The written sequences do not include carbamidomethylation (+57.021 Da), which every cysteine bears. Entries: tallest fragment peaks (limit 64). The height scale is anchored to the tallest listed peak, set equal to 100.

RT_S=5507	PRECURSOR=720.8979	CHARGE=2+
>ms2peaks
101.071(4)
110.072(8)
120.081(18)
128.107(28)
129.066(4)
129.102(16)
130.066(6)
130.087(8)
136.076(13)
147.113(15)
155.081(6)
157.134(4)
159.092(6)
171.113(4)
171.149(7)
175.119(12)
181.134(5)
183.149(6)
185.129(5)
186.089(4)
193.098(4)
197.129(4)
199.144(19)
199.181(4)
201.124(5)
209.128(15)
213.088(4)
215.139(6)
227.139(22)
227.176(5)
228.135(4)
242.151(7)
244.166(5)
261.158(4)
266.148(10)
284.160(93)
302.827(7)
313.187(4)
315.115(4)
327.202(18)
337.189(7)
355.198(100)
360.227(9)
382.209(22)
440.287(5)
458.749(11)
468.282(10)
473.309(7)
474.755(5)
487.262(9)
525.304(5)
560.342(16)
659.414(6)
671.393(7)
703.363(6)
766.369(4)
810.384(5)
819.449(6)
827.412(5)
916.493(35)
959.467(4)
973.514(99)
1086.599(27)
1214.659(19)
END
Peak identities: 147.113 = y1 | 360.227 = y3 | 473.309 = y4 | 560.342 = y5 | 659.414 = y6 | 916.493 = y8 | 458.749 = y8++ | 973.514 = y9 | 487.262 = y9++ | 1086.599 = y10 | 1214.659 = y12 | 227.139 = b2 | 284.160 = b3 | 355.198 = b4 | 468.282 = b5 | 525.304 = b6 | 129.102 = y1-H2O | 130.087 = y1-NH3 | 209.128 = b2-H2O | 266.148 = b3-H2O | 337.189 = b4-H2O | 128.107 = a1 | 199.144 = a2 | 327.202 = a4 | 440.287 = a5 | 101.071 = AG-CO internal | 129.066 = AG internal | 155.081 = GP internal | 157.134 = AI-CO internal | 171.113 = IG internal | 185.129 = AI internal | 201.124 = SL internal | 228.135 = LN internal | 242.151 = GAI internal | 313.187 = AGAI internal | 315.115 = GPC internal
Match: [Acetyl]-IAGAIGPCVSLNVK - 0.85
Mods: acetylation on the N-terminus; Calculated mass: 1439.7806 Da; Precursor error: +0.4 ppm; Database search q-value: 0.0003; Species: Mus musculus; Neutral mass: 1439.781 Da

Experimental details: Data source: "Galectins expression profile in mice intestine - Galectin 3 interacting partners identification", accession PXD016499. Taxon: Mus musculus. Sample details: strain: C57BL/6; material: jejunum enterocytes. Digestion was done with trypsin. Method used for fragmentation: HCD.